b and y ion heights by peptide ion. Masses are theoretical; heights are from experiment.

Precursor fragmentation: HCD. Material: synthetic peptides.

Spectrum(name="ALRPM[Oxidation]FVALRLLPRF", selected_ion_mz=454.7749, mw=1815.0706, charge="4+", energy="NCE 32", ms2=[(166.09, 5, "y_1"), (171.12, 5, "b_3++"), (185.13, 6, "b_2"), (293.16, 11, "b_5++"), (341.23, 23, "b_3"), (366.70, 2, "b_6++"), (401.26, 1, "y_6++"), (416.23, 2, "b_7++"), (419.24, 10, "y_3"), (457.80, 6, "y_7++"), (492.62, 12, "y_12+++"), (493.32, 100, "y_8++"), (532.32, 5, "y_4"), (542.85, 50, "y_9++"), (544.66, 82, "y_13+++"), (582.35, 87, "y_14+++"), (585.32, 16, "b_5"), (616.39, 37, "y_10++"), (645.41, 8, "y_5"), (689.91, 5, "y_11++"), (732.39, 10, "b_6"), (738.43, 8, "y_12++")])

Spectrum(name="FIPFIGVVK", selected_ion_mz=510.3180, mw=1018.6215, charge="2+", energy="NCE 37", ms2=[(147.11, 53, "y_1"), (246.18, 71, "y_2"), (261.16, 30, "b_2"), (345.25, 14, "y_3"), (358.21, 45, "b_3"), (380.24, 74, "y_7++"), (402.27, 73, "y_4"), (515.36, 83, "y_5"), (662.42, 74, "y_6"), (759.48, 100, "y_7")])

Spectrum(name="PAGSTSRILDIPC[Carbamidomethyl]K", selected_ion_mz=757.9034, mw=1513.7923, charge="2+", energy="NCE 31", ms2=[(147.11, 14, "y_1"), (169.10, 7, "b_2"), (226.12, 5, "b_3"), (307.14, 21, "y_2"), (313.15, 2, "b_4"), (385.71, 1, "b_8++"), (404.20, 89, "y_3"), (499.77, 19, "b_10++"), (517.28, 29, "y_4"), (556.31, 5, "b_11++"), (604.84, 4, "b_12++"), (632.31, 2, "y_5"), (657.33, 4, "b_7"), (673.86, 1, "y_12++"), (684.85, 2, "b_13++"), (709.38, 3, "y_13++"), (745.39, 2, "y_6"), (883.50, 5, "b_9"), (998.53, 100, "b_10"), (1111.61, 47, "b_11"), (1202.66, 2, "y_10"), (1346.71, 3, "y_12"), (1368.69, 3, "b_13"), (1417.75, 2, "y_13")])